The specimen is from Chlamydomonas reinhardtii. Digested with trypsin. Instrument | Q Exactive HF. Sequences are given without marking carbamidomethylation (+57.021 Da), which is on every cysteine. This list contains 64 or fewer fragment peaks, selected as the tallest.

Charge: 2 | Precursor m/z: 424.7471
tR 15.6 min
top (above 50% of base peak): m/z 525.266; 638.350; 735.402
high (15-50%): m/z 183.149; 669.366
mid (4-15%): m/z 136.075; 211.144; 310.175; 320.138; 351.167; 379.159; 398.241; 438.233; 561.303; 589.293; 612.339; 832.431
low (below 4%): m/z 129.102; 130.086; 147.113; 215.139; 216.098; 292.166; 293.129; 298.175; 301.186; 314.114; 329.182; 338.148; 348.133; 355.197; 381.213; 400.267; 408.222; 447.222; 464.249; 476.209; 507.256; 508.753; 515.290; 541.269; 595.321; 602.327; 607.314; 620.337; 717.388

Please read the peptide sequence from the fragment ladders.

Precursor at m/z 424.7471 and 2+, hence neutral mass 847.480 Da.

The y ladder begins at 19.018 (water plus a proton) and is read from the C-terminus:
y1 147.113: +128.095 = K
y2 310.175: +163.062 = Y
y3 381.213: +71.038 = A
y4 438.233: +57.020 = G
y5 525.266: +87.033 = S
y6 638.350: +113.084 = L/I
y7 735.402: +97.052 = P
Whole peptide (MH+) minus the last y ion: 113.08 = L/I

Match: LPISGAYK, calculated mass 847.480 Da. Caveat: nothing in these steps tells L from I.

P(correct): 0.99
Assignments:
y1 147.11
y2 310.18
y3 381.21
y4 438.23
y5 525.27
y6 638.35
y7 735.40
b2 211.14
y1-H2O 129.10
y1-NH3 130.09
y2-H2O 292.17
y5-H2O 507.26
y6-H2O 620.34
y7-H2O 717.39
a2 183.15
SGA internal 216.10
PIS internal 298.18
ISGA internal 329.18
PISG internal 355.20
SGAY internal 379.16
PISGAY internal 589.29
Imm-Y 136.08